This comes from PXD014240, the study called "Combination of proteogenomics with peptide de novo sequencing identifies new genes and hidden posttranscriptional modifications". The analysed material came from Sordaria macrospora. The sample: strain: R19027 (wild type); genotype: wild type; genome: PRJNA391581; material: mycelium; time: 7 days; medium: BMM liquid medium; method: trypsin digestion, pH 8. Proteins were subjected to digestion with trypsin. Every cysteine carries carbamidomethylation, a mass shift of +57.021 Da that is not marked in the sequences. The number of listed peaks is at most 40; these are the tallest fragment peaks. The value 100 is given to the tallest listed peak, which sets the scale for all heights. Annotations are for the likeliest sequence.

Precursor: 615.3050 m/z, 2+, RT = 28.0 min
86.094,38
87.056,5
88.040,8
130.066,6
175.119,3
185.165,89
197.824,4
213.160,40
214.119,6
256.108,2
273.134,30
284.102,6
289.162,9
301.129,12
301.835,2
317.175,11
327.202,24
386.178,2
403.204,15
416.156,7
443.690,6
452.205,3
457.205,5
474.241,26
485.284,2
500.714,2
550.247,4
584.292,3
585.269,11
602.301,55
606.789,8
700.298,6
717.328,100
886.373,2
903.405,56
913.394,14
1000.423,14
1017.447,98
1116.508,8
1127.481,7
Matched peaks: y(1) at 175.119, y(3) at 289.162, y(4) at 403.204, y(5) at 474.241, y(6) at 602.301, y(7) at 717.328, y(8) at 903.405, y(8)++ at 452.205, y(9) at 1017.447, y(10) at 1116.508, b(2) at 213.160, b(3) at 327.202, y(4)-NH3 at 386.178, y(6)-NH3 at 585.269, y(7)-NH3 at 700.298, y(8)-NH3 at 886.373, y(8)-NH3++ at 443.690, y(9)-NH3 at 1000.423, y(9)-NH3++ at 500.714, y(10)-NH3++ at 550.247, a(2) at 185.165, prec-NH3++ at 606.789, internal VN at 214.119, internal NW-CO at 273.134, internal NW at 301.129, internal NWD at 416.156, Imm-L/I at 86.094, Imm-N at 87.056, Imm-D at 88.040
Ranked matches:
#1 LVNWDQANGGR (prob. 99%)
PTMs: none
Theoretical neutral mass: 1228.5949 Da
Precursor mass error: +0.5 ppm
Matched intensity: 92%
Bond coverage: 9 of 10
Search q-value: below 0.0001
Protein match: Glycine amidinotransferase, mitochondrial (SMACR_06919, A0A8S8ZS72)
Protein positions: 120-130
Organism: Sordaria macrospora